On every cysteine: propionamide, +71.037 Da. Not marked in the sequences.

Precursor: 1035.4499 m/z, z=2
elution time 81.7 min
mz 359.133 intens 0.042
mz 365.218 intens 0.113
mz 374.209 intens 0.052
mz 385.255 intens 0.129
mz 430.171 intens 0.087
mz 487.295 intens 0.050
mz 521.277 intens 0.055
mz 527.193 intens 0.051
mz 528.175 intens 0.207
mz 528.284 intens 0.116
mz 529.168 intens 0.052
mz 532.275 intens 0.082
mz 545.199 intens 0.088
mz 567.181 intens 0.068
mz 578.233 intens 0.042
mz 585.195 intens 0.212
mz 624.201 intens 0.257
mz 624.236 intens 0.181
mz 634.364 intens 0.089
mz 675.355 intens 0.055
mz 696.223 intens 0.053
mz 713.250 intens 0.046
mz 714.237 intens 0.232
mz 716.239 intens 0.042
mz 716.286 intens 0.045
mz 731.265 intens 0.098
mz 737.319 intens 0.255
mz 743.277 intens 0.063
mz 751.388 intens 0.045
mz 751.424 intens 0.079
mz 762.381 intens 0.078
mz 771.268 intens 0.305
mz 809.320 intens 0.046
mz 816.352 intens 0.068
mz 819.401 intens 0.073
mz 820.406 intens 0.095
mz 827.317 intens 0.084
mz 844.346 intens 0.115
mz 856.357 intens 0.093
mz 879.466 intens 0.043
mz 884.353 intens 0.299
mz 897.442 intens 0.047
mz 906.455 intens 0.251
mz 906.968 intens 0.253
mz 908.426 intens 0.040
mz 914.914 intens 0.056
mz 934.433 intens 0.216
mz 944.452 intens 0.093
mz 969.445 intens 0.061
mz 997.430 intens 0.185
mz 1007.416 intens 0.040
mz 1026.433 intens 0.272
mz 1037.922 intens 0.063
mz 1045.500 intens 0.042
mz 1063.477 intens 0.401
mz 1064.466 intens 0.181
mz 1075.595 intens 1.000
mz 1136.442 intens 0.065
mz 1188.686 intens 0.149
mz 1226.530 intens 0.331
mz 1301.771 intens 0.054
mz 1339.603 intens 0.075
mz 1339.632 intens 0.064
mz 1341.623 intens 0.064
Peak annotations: 365.218 y3 +FAK | 528.284 y4 +Y | 675.355 y5 +F | 762.381 y6 +S | 819.401 y7 +G | 934.433 y8 +N[Deamidated] | 1063.477 y9 +E | 1226.530 y10 +Y | 1339.632 y11 +L | 430.171 b3 +QDW | 545.199 b4 +D | 731.265 b6 +GE | 844.346 b7 +L | 1007.416 b8 +Y | 1136.442 b9 +E | 527.193 b4-H2O | 528.175 b4-NH3 | 585.195 b5-NH3 | 713.250 b6-H2O | 714.237 b6-NH3 | 827.317 b7-NH3 | 816.352 a7 | 1026.433 p-H2O++ | 359.133 WDG internal
Possible peptides:
#1 QDWDGELYEN[Deamidated]GSFYFAK	99%
Modified residues: deamidation on N10
Calculated mass: 2068.8691 Da
Error: +7.8 ppm
Bond coverage: 11 of 16
Protein's organism: Homo sapiens
Measured neutral mass: 2068.885 Da
Residues whose order the peaks leave open: Q1-W3, G5-E6, F15-K17

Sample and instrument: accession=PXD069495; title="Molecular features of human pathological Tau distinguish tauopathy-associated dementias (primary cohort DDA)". Sample origin: Homo sapiens. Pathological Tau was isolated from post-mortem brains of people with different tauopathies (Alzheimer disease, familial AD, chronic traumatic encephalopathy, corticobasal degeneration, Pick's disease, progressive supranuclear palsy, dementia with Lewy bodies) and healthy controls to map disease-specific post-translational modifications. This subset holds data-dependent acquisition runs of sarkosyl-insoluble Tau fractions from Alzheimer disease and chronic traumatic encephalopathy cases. Conditions of this sample: material: cerebral cortex; clinical group: chronic traumatic encephalopathy; extract: sarkosyl-insoluble fraction. The digestion used trypsin. The experiment used timsTOF Pro as its mass spectrometer.